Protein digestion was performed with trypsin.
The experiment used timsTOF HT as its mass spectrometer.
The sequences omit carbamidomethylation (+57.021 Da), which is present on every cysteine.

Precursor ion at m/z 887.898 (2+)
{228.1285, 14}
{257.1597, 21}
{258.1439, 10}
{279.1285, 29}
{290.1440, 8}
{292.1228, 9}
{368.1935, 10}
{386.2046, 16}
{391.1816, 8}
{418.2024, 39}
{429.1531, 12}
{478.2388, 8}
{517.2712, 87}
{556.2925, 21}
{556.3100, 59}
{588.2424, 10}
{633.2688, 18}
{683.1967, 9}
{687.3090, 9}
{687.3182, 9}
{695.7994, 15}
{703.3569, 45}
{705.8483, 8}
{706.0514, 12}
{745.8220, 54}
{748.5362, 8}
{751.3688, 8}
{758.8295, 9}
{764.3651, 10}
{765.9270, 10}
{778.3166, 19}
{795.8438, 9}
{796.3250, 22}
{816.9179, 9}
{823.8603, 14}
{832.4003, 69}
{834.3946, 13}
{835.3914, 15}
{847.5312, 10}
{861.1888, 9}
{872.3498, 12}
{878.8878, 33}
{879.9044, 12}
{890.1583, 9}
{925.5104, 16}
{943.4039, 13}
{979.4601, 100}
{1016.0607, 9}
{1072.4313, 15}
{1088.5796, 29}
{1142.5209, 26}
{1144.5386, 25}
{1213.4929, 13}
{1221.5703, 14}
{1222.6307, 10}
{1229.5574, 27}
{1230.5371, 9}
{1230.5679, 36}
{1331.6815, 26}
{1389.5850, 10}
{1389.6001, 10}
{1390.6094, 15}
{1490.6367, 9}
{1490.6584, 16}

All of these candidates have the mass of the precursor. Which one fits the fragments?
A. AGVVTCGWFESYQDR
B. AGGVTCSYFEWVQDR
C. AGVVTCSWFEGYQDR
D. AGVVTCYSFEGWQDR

B, sequence AGGVTCSYFEWVQDR.

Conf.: high, 99%
Ion assignments: 258.1439 int. GVT, 290.1440 y2, 368.1935 b5-H2O, 386.2046 b5, 418.2024 y3, 517.2712 y4, 633.2688 b7, 703.3569 y5, 745.8220 y11^2, 778.3166 b8-H2O, 796.3250 b8, 823.8603 y13^2, 832.4003 y6, 878.8878 p-H2O^2, 943.4039 b9, 979.4601 y7, 1072.4313 b10, 1142.5209 y8, 1229.5574 y9, 1230.5679 y9 isotope, 1389.5850 y10, 1490.6367 y11